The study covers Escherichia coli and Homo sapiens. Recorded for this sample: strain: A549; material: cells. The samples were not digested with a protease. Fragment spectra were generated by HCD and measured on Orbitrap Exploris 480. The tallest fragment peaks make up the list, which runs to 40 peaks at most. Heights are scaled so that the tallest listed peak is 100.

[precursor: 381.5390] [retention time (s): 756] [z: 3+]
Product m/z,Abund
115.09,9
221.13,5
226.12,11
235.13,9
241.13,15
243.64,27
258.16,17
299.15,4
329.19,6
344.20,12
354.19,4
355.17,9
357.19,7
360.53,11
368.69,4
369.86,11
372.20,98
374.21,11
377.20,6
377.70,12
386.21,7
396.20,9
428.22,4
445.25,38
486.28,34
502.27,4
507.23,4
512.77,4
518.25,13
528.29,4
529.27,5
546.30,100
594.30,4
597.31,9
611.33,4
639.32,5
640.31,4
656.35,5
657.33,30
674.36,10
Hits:
1. TRNPQTARQA, 99%
Molecular formula: C45H79N19O16; Monoisotopic mass: 1141.5952 Da; Error: -0.0 ppm; Share of listed intensity explained: 74%; Bonds covered: 6 of 9; From protein: Pyruvate kinase PKM (PKM, P14618); Position in protein: 454-463; Precursor neutral mass: 1141.595 Da; Residues whose order the peaks leave open: T1-R2, R8-A10
Marked peaks:
* 546.30 = y5
* 372.20 = b3
* 445.25 = y4
* 657.33 = y6-NH3
* 258.16 = b2
* 241.13 = b2-NH3
* 377.70 = y7-NH3++
* 344.20 = a3
* 374.21 = y3
* 226.12 = internal PQ
* 674.36 = y6
* 235.13 = b4++
* 597.31 = b5
* 355.17 = b3-NH3
* 357.19 = y3-NH3
* 386.21 = y7++
* 377.20 = y7-H2O++
* 329.19 = internal TAR
* 656.35 = y6-H2O
* 529.27 = y5-NH3
* 354.19 = b3-H2O
* 512.77 = y9-NH3++
* 528.29 = y5-H2O
* 428.22 = y4-NH3